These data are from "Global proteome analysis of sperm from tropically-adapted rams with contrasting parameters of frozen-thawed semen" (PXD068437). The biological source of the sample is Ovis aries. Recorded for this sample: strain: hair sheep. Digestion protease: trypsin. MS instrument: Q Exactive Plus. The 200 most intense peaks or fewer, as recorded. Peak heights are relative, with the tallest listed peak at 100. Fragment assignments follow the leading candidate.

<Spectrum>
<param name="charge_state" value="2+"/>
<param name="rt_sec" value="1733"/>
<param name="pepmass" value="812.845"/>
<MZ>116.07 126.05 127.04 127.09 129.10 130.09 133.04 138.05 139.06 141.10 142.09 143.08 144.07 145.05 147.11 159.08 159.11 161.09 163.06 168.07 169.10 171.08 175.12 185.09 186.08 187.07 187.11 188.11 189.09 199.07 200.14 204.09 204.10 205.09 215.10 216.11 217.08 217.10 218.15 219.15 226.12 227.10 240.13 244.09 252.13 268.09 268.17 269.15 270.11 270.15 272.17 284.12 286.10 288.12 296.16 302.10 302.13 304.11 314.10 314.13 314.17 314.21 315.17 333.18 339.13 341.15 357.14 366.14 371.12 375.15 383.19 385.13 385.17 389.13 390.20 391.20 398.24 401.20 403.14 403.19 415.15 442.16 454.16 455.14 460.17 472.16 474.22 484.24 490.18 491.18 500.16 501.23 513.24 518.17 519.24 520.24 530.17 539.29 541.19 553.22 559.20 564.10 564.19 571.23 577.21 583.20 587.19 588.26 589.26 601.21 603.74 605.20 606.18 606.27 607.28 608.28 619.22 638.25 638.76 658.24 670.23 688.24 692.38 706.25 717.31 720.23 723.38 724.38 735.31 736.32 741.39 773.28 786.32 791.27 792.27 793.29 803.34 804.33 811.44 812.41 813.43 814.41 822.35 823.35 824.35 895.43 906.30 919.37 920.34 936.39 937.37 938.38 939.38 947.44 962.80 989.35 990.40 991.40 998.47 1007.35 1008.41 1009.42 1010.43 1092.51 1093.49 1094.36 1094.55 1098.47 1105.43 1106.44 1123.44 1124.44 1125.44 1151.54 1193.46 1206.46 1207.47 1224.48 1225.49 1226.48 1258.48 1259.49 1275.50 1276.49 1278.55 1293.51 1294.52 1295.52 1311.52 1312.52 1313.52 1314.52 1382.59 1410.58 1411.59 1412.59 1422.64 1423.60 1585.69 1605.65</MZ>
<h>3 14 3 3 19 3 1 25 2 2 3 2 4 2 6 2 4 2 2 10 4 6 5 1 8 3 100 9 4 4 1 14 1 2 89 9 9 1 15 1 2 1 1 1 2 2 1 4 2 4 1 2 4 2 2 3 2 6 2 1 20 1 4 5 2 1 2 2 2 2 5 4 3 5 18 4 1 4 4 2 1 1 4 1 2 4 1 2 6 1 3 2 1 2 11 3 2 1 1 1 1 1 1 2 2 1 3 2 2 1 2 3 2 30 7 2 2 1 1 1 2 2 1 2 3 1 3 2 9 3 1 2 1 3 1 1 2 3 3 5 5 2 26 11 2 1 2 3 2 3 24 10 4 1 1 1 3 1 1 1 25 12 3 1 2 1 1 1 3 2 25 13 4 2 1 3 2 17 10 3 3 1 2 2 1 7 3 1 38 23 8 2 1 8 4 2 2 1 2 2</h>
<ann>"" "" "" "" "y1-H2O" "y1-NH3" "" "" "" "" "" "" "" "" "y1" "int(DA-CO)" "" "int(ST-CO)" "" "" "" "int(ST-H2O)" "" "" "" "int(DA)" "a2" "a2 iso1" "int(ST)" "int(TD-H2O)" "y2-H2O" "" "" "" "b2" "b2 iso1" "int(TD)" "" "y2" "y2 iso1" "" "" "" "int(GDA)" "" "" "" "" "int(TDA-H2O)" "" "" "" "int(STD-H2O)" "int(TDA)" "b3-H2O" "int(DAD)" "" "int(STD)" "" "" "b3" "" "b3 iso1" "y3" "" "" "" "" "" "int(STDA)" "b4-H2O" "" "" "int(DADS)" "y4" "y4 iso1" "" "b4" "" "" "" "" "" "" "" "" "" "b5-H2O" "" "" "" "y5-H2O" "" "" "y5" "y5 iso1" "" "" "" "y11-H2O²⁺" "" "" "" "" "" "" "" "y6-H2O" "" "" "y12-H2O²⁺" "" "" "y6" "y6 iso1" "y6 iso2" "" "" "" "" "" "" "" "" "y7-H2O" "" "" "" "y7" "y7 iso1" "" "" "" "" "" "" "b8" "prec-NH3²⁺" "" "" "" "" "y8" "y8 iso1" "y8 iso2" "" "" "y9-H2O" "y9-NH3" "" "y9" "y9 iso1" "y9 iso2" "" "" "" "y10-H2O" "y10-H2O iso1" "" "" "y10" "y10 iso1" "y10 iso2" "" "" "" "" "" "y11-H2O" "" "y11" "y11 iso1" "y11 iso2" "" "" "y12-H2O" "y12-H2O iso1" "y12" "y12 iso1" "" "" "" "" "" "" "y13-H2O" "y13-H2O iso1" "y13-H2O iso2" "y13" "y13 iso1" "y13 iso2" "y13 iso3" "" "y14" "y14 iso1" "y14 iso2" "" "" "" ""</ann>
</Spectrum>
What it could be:
- DVVSTDADSESEGDAK 99%
Mods: none
Theoretical neutral mass: 1623.6748 Da
Matched intensity: 71%
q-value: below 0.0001
Order taken from the database: D1-V2